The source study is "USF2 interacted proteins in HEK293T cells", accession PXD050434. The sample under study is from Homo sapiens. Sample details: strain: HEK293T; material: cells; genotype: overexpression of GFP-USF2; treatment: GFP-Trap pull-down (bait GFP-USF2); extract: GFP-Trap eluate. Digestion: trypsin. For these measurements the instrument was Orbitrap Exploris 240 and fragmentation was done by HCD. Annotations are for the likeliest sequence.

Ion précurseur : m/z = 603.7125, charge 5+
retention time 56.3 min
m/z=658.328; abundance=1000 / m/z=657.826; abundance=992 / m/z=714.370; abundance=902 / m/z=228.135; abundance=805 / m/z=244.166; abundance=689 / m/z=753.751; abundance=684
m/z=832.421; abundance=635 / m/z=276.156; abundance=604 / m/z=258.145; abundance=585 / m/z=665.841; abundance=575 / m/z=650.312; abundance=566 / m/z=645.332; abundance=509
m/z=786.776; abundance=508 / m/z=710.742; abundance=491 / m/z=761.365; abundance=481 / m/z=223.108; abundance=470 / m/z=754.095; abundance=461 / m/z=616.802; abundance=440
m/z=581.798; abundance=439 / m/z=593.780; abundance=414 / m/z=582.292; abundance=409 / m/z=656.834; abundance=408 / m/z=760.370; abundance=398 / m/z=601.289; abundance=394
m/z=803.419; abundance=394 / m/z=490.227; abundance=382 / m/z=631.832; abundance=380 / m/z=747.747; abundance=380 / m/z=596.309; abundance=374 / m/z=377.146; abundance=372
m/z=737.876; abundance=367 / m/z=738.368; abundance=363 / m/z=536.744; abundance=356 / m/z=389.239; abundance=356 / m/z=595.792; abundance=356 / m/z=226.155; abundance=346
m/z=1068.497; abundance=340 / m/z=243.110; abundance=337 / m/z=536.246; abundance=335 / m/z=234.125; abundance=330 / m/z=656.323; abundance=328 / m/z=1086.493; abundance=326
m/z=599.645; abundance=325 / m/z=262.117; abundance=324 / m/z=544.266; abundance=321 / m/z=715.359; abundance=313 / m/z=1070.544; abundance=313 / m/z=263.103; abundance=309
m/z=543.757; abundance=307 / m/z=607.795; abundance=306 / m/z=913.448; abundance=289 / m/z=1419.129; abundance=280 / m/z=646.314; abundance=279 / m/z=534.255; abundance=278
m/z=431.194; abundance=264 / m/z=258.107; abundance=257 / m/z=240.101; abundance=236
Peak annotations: y2 +PK at 244.166; y10^2 at 601.289; y11^2 +I at 657.826; y12^2 +L at 714.370; b9^2 at 595.792; b10^2 +V at 645.332; b12^2 +AN at 737.876; y2-H2O at 226.155; a2 at 223.108; y11^2 M+1 at 658.328
Leading candidate: YSKDRIYTYVANILIAVNPYFDIPK and a calcium ion in place of two protons (+37.947 Da), position not fixed by the fragments, 40%; or anything else, 60%
Observed mass: 3013.526 Da